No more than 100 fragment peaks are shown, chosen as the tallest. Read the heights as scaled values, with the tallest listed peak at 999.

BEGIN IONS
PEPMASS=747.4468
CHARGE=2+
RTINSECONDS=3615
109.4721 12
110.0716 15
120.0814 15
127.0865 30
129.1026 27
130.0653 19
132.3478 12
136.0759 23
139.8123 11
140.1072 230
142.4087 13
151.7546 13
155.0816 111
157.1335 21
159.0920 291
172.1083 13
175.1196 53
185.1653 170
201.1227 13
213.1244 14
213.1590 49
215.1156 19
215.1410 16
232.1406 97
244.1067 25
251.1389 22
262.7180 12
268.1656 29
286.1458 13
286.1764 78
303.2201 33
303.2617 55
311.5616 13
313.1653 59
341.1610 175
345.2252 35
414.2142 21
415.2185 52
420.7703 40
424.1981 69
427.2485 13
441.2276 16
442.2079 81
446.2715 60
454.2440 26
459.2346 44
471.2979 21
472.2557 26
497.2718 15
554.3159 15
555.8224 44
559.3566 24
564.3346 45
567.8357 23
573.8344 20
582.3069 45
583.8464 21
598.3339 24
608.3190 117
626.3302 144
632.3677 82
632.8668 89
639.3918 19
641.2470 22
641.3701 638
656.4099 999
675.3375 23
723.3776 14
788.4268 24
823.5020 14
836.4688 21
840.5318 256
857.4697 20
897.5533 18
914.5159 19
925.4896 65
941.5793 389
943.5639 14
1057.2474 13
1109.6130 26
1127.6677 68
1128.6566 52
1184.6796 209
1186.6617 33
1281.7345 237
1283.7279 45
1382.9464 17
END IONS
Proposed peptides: {"LVPGWTK[+56.0262]PITIGR": 0.90}
Mods: propionylation on K7; Precursor error: +1.6 ppm; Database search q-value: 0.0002; Source protein: Isocitrate dehydrogenase [NADP], mitochondrial (IDH2, P48735); Location: 160-172; Protein's organism: Homo sapiens; Residues the ladder does not order: L1-V2
Explained peaks: internal-PG-CO at 127.0865, internal-PG at 155.0816, imm(W) at 159.0920, y1+ at 175.1196, a2+ at 185.1653, b2+ at 213.1590, y2-NH3+ at 215.1156, internal-IT at 215.1410, y2+ at 232.1406, internal-GW at 244.1067, internal-TK[+56.0262]-H2O at 268.1656, internal-TK[+56.0262] at 286.1764, internal-PGW at 341.1610, y3+ at 345.2252, y7++ at 420.7703, internal-PGWT at 442.2079, y4+ at 446.2715, internal-WTK[+56.0262]-H2O at 454.2440, y8++ at 471.2979, internal-WTK[+56.0262] at 472.2557, y9-NH3++ at 555.8224, y5+ at 559.3566, y9++ at 564.3346, internal-PGWTK[+56.0262] at 626.3302, y11-H2O++ at 632.3677, y11-H2O++ iso1 at 632.8668, y11++ at 641.3701, y6+ at 656.4099, y7-NH3+ at 823.5020, y7+ at 840.5318, y8+ at 941.5793, y9+ at 1127.6677, y10+ at 1184.6796, y11+ at 1281.7345

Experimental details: The sample derives from Homo sapiens. Enzyme used for proteolysis: trypsin. MS instrument: Q Exactive HF | fragmentation: HCD.